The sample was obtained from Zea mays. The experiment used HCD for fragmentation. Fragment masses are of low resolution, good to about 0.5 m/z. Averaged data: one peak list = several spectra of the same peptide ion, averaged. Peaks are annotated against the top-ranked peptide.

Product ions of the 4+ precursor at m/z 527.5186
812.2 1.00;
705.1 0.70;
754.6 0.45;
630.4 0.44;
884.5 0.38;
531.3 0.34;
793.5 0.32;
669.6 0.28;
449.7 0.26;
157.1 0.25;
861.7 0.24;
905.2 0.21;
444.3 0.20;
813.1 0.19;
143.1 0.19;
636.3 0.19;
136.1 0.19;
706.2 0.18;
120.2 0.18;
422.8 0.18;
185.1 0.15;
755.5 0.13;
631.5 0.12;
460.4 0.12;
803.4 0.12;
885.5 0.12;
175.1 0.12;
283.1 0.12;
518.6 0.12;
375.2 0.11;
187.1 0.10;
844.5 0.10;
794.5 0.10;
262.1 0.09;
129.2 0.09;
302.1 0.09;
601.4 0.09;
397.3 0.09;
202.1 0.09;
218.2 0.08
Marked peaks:
y_1 175.1
y_3 375.2
y_7 844.5
y_7^2 422.8
y_11^2 669.6
y_12^2 705.1
y_13^2 754.6
y_14^2 812.2
y_15^2 861.7
y_16^2 905.2
b_2 185.1
a_2 or y_1-H2O 157.1
Possible peptides: {"LANSVDVASLRHPEQDAER": "very high, 99%"}
Mods: none
Elemental formula: C87H143N29O32
Cleavages seen: 10 of 18
Protein: Cytochrome b-c1 complex subunit Rieske, mitochondrial (P49727)
Position in protein: 185-203
Residues the ladder does not order: L1-A2, S9-H12, P13-D16, A17-E18